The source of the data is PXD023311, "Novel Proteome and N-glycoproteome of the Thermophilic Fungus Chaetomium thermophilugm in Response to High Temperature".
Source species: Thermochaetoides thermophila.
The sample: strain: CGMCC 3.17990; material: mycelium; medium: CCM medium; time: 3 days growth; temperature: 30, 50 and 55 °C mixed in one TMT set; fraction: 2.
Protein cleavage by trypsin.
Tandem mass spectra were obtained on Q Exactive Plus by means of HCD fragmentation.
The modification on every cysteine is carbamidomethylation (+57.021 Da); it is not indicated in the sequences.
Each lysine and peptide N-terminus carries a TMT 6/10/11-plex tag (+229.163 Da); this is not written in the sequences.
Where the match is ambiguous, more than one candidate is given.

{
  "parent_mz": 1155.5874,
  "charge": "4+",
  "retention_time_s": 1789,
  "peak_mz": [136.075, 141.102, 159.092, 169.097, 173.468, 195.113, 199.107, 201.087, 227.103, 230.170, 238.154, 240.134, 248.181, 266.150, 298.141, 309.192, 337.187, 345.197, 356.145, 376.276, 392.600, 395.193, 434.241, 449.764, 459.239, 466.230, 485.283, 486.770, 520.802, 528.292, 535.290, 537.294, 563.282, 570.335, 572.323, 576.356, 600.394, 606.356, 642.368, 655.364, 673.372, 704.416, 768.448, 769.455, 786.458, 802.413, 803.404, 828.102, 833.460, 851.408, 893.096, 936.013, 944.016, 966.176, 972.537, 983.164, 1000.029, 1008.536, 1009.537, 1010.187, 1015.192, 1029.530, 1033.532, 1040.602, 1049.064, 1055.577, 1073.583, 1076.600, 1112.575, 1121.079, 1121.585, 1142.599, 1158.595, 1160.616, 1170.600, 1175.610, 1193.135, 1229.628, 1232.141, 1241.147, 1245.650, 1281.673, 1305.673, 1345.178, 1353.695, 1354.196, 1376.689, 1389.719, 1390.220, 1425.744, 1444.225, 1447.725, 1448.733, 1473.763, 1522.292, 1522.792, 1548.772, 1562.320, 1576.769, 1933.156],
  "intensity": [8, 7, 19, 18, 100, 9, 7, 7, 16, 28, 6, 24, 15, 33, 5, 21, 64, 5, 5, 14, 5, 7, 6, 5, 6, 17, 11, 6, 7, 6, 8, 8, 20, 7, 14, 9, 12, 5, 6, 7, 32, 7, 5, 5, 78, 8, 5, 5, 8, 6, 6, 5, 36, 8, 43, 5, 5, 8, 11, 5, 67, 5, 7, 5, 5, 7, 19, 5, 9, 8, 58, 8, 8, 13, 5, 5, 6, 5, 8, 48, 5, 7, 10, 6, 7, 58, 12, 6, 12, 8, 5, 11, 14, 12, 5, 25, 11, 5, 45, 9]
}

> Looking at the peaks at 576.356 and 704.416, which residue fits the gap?
A gap of 128.060 fits glutamine (Q), residue mass 128.059.

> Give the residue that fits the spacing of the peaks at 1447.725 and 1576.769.
Gap 129.044: glutamate (E), residue mass 129.043.

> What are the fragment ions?
576.356 y3, 704.416 y4, 833.460 y5, 1033.532 y7, 1175.610 y9, 944.016 y13 2+, 1008.536 y14 2+, 1121.585 y16 2+, 1241.147 y19 2+, 1305.673 y20 2+, 1354.196 y21 2+, 1389.719 y22 2+, 1473.763 y24 2+, 1522.292 y25 2+, 1015.192 y25 3+, 345.197 b1, 459.239 b2, 572.323 b3, 673.372 b4, 786.458 b5, 972.537 b6, 1073.583 b7, 1160.616 b8, 1376.689 b10, 1447.725 b11, 1576.769 b12, 201.087 y2-H2O, 1158.595 y9-NH3, 1000.029 y14-NH3 2+, 1112.575 y16-H2O 2+, 1232.141 y19-H2O 2+, 1345.178 y21-H2O 2+, 655.364 b4-H2O, 768.448 b5-H2O, 1055.577 b7-H2O, 1142.599 b8-H2O, 1229.628 b9-H2O, 1548.772 a12, 141.102 internal PA-CO, 169.097 internal PA, 195.113 internal PP, 199.107 internal EP-CO, 227.103 internal EP, 240.134 internal PAA, 266.150 internal PPA, 298.141 internal AEP, 337.187 internal PPAA, 356.145 internal PEE, 395.193 internal AEPP, 434.241 internal PPAAP, 466.230 internal PAAPE, 563.282 internal PPAAPE, 159.092 W immonium, 230.170 whole tag, 1390.220 y22 2+ isotope, 1448.733 b11 isotope

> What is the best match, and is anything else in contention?
DNLTLWTSSEAEPPAAPEPAAPEEPKQEAAAEEQKAE
Est. probability: 99%

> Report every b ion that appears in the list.
b1, b2, b3, b4, b5, b6, b7, b8, b10, b11 and b12.

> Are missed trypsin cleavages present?
missed=2; after K26 and K35.